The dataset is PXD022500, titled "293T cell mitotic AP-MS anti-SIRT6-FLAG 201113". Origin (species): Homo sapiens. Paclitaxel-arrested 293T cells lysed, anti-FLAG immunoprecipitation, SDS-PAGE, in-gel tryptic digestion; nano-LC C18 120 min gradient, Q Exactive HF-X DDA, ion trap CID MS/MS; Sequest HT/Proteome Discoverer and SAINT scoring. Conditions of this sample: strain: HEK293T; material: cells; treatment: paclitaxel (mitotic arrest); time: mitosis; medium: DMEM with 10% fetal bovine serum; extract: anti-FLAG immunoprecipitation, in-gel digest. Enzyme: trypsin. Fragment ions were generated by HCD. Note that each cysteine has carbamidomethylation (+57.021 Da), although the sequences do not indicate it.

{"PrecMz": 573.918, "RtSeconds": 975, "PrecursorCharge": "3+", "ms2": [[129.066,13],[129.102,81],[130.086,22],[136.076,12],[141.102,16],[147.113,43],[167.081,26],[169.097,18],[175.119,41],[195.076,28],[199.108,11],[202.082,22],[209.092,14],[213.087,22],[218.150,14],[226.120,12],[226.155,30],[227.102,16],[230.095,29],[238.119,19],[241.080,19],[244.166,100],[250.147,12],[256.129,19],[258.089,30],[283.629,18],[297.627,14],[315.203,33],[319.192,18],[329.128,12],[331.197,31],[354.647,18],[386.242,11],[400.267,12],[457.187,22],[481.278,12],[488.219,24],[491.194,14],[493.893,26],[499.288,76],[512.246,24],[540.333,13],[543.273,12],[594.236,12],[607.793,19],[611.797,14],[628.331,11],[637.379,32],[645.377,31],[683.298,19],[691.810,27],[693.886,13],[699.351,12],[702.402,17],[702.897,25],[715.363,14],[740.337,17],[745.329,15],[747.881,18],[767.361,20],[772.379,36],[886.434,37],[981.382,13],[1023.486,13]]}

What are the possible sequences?
(pyro)-QEPCAQHNGSEPASPK - very high

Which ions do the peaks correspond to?
129.102 (y1-H2O), 130.086 (y1-NH3), 147.113 (y1), 213.087 (a2), 226.155 (y2-H2O), 238.119 (internal PAS-H2O), 241.080 (b2), 244.166 (y2), 250.147 (y5²⁺), 256.129 (internal PAS), 329.128 (internal PCA), 331.197 (y3), 457.187 (internal PCAQ), 481.278 (y5-H2O), 493.893 (y14³⁺), 499.288 (y5), 512.246 (y10²⁺), 611.797 (y12²⁺), 628.331 (y6), 683.298 (y13-NH3²⁺), 691.810 (y13²⁺), 715.363 (y7), 740.337 (y14²⁺), 772.379 (y8), 886.434 (y9), 1023.486 (y10)